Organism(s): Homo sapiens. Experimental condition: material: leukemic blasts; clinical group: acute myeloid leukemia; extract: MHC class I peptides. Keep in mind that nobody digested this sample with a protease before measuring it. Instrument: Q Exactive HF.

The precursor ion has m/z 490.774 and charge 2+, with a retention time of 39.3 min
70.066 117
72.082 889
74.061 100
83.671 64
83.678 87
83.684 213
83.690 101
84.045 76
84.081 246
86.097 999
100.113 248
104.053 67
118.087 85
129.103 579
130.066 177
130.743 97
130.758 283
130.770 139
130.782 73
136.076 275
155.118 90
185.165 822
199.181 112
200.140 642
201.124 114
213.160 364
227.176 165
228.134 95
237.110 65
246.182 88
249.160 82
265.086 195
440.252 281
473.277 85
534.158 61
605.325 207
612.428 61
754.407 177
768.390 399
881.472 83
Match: VLYNSSAKV
Confidence in the match: near certain
Could also be: none in contention
Monoisotopic mass: 979.5338 Da | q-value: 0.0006 | Observed mass: 979.533 Da | Residues the ladder does not order: N4-A7
Ion assignments: 72.082 = imm(V) | 84.081 = imm(K-NH3) | 86.097 = imm(L/I) | 118.087 = y1 | 136.076 = imm(Y) | 185.165 = a2 | 200.140 = int AK | 213.160 = b2 | 246.182 = y2 | 473.277 = y5-H2O | 605.325 = y6 | 768.390 = y7 | 881.472 = y8